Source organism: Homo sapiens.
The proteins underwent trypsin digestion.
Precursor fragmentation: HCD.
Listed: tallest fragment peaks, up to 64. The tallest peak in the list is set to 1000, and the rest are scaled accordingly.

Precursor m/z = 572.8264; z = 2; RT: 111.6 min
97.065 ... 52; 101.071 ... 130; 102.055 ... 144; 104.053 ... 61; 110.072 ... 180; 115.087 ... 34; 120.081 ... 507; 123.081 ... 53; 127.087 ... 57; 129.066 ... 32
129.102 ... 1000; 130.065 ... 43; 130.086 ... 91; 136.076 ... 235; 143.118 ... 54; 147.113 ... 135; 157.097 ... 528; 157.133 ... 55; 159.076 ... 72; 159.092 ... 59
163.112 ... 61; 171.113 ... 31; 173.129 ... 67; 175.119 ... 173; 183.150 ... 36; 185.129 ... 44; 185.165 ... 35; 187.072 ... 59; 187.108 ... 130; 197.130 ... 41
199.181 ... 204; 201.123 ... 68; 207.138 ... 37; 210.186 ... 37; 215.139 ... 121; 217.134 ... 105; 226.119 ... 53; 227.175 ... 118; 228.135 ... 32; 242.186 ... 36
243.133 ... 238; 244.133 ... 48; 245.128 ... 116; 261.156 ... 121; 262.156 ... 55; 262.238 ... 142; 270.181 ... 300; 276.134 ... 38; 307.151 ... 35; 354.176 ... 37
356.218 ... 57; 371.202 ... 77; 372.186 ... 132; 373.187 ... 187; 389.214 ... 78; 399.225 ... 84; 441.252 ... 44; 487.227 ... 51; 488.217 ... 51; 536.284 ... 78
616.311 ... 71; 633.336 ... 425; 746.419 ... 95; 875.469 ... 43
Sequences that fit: {"[Carbamyl]-IIELPFQNK": "probable"}
Mods: carbamylation on the N-terminus
Error: +8.2 ppm
Matched intensity: 66%
Bonds covered: 8 of 8
Source protein: Serpin B5 (SERPINB5, P36952)
Taxon: Homo sapiens
Order taken from the database: none
Interpreted peaks: y(1) (147.113), y(2) (261.156), y(3) (389.214), y(4) (536.284), y(5) (633.336), y(6) (746.419), y(7) (875.469), b(1) (157.097), b(2) (270.181), b(3) (399.225), y(1)-NH3 (130.086), y(3)-H2O (371.202), y(3)-NH3 (372.186), y(5)-NH3 (616.311), a(1) (129.102), a(2) (242.186), internal IE-CO (215.139), internal PF-CO (217.134), internal IE (243.133), internal PF (245.128), internal FQ (276.134), internal IEL (356.218), internal PFQ (373.187), internal PFQN (487.227), imm(Q) (101.071), imm(E) (102.055), imm(F) (120.081)